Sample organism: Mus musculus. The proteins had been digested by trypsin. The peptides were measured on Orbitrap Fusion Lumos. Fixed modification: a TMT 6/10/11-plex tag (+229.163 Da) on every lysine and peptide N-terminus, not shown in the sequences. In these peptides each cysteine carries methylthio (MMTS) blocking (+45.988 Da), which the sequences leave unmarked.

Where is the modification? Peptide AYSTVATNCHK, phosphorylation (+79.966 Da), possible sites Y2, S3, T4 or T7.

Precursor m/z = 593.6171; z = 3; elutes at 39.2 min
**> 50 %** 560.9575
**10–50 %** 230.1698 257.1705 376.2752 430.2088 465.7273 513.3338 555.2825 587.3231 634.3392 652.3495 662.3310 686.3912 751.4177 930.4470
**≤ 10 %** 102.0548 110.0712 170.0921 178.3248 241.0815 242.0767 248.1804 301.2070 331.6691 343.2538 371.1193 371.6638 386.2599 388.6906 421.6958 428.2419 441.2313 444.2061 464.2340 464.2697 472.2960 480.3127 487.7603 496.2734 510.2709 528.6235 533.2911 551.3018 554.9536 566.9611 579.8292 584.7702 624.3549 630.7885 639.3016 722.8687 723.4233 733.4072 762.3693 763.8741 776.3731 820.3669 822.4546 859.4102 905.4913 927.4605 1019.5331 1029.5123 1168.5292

Supporting ion data: b4 at 652.3495, b5 at 751.4177 and b6 at 822.4546. Fit: T7, not T4. On the basis of b4 at 652.3495, b5 at 751.4177 and b6 at 822.4546, the site that fits is T7, not S3. Checked against b4 at 652.3495, b5 at 751.4177 and b6 at 822.4546: T7 fits, no fit for Y2. Answer: T7 (AYSTVAT(+79.97)NCHK).

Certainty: high
Fragment assignments:
376.28,y1 +K
513.33,y2 +H
257.17,y2²⁺
662.33,y3 +C
331.67,y3²⁺
776.37,y4 +N
388.69,y4²⁺
301.21,b1 +A
464.27,b2 +Y
551.30,b3 +S
652.35,b4 +T
751.42,b5 +V
822.45,b6 +A
859.41,y5-H3PO4
430.21,y5-H3PO4²⁺
930.45,y6-H3PO4
465.73,y6-H3PO4²⁺
1029.51,y7-H3PO4
533.29,b3-H2O
634.34,b4-H2O
733.41,b5-H2O
905.49,b7-H3PO4
1019.53,b8-H3PO4
1168.53,b9-H3PO4
624.35,a4
723.42,a5
560.96,prec-H3PO4³⁺
110.07,Imm-H
230.17,tag ion